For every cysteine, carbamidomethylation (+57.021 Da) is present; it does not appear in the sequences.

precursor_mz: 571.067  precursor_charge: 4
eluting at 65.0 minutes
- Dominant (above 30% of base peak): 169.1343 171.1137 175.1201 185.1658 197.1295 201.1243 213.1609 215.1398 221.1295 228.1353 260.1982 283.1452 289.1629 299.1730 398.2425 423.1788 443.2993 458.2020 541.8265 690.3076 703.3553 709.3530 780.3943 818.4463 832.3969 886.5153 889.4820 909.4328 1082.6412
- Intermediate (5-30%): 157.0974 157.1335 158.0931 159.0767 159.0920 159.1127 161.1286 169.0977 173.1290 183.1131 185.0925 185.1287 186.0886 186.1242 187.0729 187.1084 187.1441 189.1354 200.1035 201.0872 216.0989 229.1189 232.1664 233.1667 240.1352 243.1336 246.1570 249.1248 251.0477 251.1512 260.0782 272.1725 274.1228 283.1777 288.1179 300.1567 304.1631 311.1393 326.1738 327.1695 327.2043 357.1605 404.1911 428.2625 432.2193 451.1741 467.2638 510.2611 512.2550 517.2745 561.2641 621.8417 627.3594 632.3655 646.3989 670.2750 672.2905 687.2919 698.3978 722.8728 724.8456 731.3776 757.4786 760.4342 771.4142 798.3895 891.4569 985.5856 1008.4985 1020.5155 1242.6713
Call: VLNALQTGELCPVEWKPGK[Methyl]K 65%; VLNALQTGELCPVEWKPGKK[Methyl] 20%
Localization is not certain.
Measured neutral mass: 2280.239 Da
Labelled peaks for the leading candidate:
ion	m/z
y4	443.2993
y6	757.4786
y7	886.5153
y8	985.5856
y9	1082.6412
y9 2+	541.8265
y10	1242.6713
y10 2+	621.8417
y13 2+	771.4142
b2	213.1609
b3	327.2043
b4	398.2425
a2	185.1658
imm W	159.0920

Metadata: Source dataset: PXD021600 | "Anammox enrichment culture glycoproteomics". The study covers Candidatus Kuenenia stuttgartensis and Candidatus Brocadia sapporoensis. The proteins had been digested by trypsin. The mass spectrometer used was Q Exactive, with HCD as the fragmentation method.